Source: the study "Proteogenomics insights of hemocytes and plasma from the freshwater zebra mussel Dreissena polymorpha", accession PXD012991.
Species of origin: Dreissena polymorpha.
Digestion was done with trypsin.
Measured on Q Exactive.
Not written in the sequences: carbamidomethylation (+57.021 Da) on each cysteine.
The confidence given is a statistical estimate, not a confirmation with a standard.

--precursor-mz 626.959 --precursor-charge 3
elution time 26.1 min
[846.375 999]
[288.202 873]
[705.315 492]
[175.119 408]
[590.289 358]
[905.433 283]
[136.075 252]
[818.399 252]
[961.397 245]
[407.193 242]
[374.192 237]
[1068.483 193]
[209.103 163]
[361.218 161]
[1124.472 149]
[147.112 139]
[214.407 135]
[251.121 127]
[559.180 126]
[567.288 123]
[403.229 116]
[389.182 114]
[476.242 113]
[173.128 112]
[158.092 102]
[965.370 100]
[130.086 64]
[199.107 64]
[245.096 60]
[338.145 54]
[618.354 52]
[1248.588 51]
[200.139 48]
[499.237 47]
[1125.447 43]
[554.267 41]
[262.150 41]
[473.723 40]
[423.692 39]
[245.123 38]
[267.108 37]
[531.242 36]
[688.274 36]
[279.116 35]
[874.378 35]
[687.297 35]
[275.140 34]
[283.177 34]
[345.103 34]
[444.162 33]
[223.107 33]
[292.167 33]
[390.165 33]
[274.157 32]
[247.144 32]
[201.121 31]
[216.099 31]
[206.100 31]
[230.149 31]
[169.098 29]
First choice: TKAHEPM[+15.9949]YSIDNDVSR (secure)
Monoisotopic mass: 1877.8578 Da
Explained intensity: 36%
Backbone bonds with an ion: 10 of 15
Source protein: Dynamin N-terminal domain-containing protein (DPMN_169964, A0A9D4DVC2)
Measured neutral mass: 1877.855 Da
Residues the ladder does not order: T1-K2, A3-E5, P6-Y8
Interpreted peaks:
mz,ion
175.12,y1
262.15,y2
361.22,y3
476.24,y4
590.29,y5
705.32,y6
818.40,y7
905.43,y8
230.15,b2
567.29,b5
531.24,b9++
158.09,y1-NH3
245.12,y2-NH3
1248.59,y11-CH4SO
283.18,b3-H2O
275.14,b5-H2O++
338.15,internal AHE
345.10,internal DND
136.08,immonium Y